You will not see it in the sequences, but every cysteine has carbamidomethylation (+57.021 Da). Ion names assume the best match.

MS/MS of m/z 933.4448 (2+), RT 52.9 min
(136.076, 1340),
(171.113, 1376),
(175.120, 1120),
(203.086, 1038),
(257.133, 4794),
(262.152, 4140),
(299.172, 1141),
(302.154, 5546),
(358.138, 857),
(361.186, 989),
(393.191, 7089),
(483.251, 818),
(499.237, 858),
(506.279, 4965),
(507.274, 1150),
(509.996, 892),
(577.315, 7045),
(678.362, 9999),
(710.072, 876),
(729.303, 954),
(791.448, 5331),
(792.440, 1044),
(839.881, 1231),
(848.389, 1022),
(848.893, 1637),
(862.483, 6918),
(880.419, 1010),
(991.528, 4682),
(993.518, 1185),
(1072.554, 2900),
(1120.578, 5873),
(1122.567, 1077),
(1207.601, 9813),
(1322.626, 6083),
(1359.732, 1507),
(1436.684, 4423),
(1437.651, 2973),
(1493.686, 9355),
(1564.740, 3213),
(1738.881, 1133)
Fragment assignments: {"678.362": "y6", "1207.601": "y11", "1493.686": "y14", "393.191": "y3", "577.315": "y5", "862.483": "y8", "1322.626": "y12", "1120.578": "y10", "302.154": "b3", "791.448": "y7", "506.279": "y4", "991.528": "y9", "1436.684": "y13", "262.152": "y2", "1564.740": "y15", "848.893": "y16 2+ isotope", "171.113": "b2", "839.881": "y16-NH3 2+", "175.120": "y1", "203.086": "internal-MA", "848.389": "y16 2+", "358.138": "internal-AGND"}
Leading candidate: GLMAGNDSEEALTALMSR (99%)
Calculated mass: 1864.8659 Da | Precursor error: +4.9 ppm | Explained intensity: 79% | Cleavages seen: 16 of 17 | Protein: Actin-related protein 8 (ACTR8, Q9H981) | Protein positions: 480-497 | Organism: Homo sapiens

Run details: Derived from Homo sapiens. The peptide ions were fragmented by HCD.